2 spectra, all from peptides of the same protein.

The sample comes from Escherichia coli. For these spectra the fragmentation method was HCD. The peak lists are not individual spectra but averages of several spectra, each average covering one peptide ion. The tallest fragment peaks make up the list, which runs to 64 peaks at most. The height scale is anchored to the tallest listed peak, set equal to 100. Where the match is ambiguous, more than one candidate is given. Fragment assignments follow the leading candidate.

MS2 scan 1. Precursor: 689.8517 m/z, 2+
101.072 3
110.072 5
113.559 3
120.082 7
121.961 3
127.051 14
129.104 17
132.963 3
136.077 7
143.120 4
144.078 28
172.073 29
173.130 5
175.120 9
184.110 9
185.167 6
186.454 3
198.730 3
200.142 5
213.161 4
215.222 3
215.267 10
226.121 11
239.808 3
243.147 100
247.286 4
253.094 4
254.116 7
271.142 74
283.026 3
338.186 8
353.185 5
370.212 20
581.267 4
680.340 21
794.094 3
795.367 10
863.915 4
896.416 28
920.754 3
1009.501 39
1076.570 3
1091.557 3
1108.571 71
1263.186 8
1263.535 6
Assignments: 136.077 -> Imm-Y, 144.078 -> a1+, 172.073 -> b1+, 175.120 -> y1+, 185.167 -> internal VI-CO, 213.161 -> internal VI, 243.147 -> a2+, 254.116 -> b2-NH3+, 271.142 -> b2+, 338.186 -> y2+, 353.185 -> b3-NH3+, 370.212 -> b3+, 581.267 -> y4+, 680.340 -> y5+, 795.367 -> y6+, 896.416 -> y7+, 1009.501 -> y8+, 1091.557 -> y9-NH3+, 1108.571 -> y9+
Candidate sequences:
* (+57.02)-NVVITDVNEYR | almost certain

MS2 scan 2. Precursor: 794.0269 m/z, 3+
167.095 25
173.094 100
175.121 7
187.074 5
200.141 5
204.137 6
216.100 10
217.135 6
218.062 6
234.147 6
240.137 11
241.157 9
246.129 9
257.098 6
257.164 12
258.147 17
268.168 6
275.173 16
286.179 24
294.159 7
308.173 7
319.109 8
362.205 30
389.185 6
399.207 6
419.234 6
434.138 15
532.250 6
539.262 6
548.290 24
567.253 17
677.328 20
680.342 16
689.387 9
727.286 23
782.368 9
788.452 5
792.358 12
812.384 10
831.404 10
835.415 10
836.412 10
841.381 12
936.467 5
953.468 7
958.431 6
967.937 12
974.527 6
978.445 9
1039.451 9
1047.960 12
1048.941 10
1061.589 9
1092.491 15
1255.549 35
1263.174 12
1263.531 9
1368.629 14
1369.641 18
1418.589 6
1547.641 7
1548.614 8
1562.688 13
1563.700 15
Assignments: 173.094 -> b2+, 216.100 -> internal SQ, 257.164 -> y2-H2O+, 258.147 -> y2-NH3+, 268.168 -> b3-H2O+, 275.173 -> y2+, 286.179 -> b3+, 294.159 -> internal VH(+57.02), 308.173 -> internal H(+57.02)I, 362.205 -> y3+, 389.185 -> b4+, 434.138 -> internal CGTD(+57.02), 548.290 -> y4+, 567.253 -> internal TD(+57.02)VH(+57.02), 677.328 -> y5+, 792.358 -> y6+, 831.404 -> y12++, 967.937 -> y14++, 978.445 -> y7+, 1039.451 -> y16-NH3++, 1047.960 -> y16++, 1092.491 -> y8+, 1255.549 -> y9+, 1368.629 -> y10+, 1369.641 -> y10+ isotope, 1562.688 -> y11+, 1563.700 -> y11+ isotope
Candidate sequences:
* TAICGTD(+57.02)VH(+57.02)IYNWDEWSQK | almost certain

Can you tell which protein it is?
L-threonine 3-dehydrogenase (tdh, P07913).

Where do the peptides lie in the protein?
TAICGTDVHIYNWDEWSQK (35-53), NVVITDVNEYR (190-200).

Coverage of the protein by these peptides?
Sequence coverage: 30/341 residues, 9%.